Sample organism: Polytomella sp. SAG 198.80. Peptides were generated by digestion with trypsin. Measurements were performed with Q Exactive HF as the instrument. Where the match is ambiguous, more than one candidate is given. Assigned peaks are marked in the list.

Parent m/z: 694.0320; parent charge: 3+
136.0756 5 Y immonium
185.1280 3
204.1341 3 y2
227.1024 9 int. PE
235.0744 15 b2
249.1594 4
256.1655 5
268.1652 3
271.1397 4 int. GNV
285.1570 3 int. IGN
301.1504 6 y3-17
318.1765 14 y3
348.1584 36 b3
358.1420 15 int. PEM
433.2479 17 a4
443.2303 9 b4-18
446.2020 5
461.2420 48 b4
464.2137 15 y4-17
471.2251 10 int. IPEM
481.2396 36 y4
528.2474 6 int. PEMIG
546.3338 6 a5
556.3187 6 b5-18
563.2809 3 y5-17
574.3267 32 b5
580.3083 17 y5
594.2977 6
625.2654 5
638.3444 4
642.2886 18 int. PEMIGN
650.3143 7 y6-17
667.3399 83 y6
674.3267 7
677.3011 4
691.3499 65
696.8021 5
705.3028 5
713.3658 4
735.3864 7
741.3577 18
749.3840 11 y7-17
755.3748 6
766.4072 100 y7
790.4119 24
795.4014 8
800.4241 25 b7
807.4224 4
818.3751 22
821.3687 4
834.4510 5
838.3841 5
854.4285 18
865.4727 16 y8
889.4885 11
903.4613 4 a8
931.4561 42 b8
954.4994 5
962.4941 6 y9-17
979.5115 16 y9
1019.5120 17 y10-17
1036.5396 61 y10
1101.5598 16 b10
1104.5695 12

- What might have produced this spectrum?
  SM[Oxidation]LIIPEMIGNVVSVYNGK, 99%

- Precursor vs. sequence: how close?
  Theoretical m/z = 694.0321, thus error = -0.1 ppm.

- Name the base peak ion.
  m/z: 766.4072 | Ion: y7 | Description: the last 7 residues (VSVYNGK), charge 1+

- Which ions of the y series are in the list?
  y2, y3, y4, y5, y6, y7, y8, y9 and y10.

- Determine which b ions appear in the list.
  b2, b3, b4, b5, b7, b8 and b10.